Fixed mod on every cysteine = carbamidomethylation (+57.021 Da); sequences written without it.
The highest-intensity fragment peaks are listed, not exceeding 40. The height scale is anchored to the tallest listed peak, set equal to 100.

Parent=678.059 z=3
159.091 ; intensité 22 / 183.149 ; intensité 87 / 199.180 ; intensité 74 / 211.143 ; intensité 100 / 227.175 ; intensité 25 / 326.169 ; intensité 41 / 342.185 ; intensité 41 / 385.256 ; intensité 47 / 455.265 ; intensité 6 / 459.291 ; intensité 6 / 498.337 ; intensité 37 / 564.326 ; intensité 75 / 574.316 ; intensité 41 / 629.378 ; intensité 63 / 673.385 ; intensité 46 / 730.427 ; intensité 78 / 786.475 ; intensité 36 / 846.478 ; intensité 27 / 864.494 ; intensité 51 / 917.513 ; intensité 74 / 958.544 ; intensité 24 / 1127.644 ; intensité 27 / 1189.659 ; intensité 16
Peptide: LLVGGHTSVPLDLTMIPLR
ID confidence: 0.90
Modifications: none | Molecular formula: C92H158N24O25S | Theoretical neutral mass: 2031.1551 Da | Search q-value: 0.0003 | From protein: Chromosome partitioning protein ParA (PP_0693, Q88Q05) | Measured neutral mass: 2031.155 Da | Order not shown by the fragments: V3-V9, P10-L11, P17-R19
Interpreted peaks:
* 385.26 = y3
* 498.34 = y4
* 629.38 = y5
* 730.43 = y6
* 958.54 = y8
* 227.18 = b2
* 864.49 = b9
* 1189.66 = b12
* 846.48 = b9-H2O
* 199.18 = a2
* 183.15 = int. PL-CO
* 211.14 = int. PL
* 326.17 = int. PLD
* 342.19 = int. MIP
* 455.27 = int. MIPL

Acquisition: The specimen is from Pseudomonas putida KT2440. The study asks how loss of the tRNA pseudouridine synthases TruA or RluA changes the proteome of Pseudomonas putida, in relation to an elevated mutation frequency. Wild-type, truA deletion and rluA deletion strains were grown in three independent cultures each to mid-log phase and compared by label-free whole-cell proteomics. The sample: strain: PaW85 (KT2440 isogenic); material: whole cells; genotype: truA deletion; medium: M9 glucose + casamino acids; time: mid-log phase. The protease used was trypsin. Instrument = LTQ Orbitrap XL.